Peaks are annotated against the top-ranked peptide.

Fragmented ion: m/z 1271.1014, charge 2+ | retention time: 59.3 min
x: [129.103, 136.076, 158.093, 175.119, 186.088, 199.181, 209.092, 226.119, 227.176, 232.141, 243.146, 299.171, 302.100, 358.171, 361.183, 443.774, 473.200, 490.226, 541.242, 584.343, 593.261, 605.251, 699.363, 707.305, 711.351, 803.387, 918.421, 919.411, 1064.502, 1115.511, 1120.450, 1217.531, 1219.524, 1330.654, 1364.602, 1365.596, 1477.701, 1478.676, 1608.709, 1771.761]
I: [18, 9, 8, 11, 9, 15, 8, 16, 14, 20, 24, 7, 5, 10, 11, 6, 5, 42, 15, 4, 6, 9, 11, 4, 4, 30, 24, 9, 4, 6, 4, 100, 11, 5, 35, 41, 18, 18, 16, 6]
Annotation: y1 +R (175.119) | y2 +G (232.141) | y3 +E (361.183) | y4 +E (490.226) | y5 +D (605.251) | y7 +VV (803.387) | y8 +D (918.421) | y11 +PSD (1217.531) | y12 +F (1364.602) | y13 +I (1477.701) | y14 +M (1608.709) | y15 +Y (1771.761) | b2 +LI (227.176) | b5 +NKD (584.343) | b6 +D (699.363) | b9 +AYM (1064.502) | b12^2+ +IFP (711.351) | y1-NH3 (158.093) | y4-NH3 (473.200) | a2 (199.181) | int NK (243.146) | int DDA (302.100) | int NKD (358.171) | imm(Y) (136.076) | y12 iso1 (1365.596)
Candidate: LINKDDAYMIFPSDDVVDEEGR, secure
Modifications: none | Calculated monoisotopic mass: 2540.1741 Da | Error: +5.6 ppm | Intensity explained: 77% | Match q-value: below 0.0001 | Protein: Cadherin domain-containing protein (HMPREF9195_00103, A0AA87THL0)

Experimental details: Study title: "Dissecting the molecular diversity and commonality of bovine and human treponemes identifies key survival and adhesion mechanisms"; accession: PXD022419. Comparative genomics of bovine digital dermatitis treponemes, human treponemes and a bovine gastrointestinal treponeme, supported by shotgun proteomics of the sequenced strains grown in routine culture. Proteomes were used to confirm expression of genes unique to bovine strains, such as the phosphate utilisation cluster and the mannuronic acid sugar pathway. Sample conditions: material: cell pellet. Cleavage enzyme: trypsin. What were the spectra measured on? Q Exactive.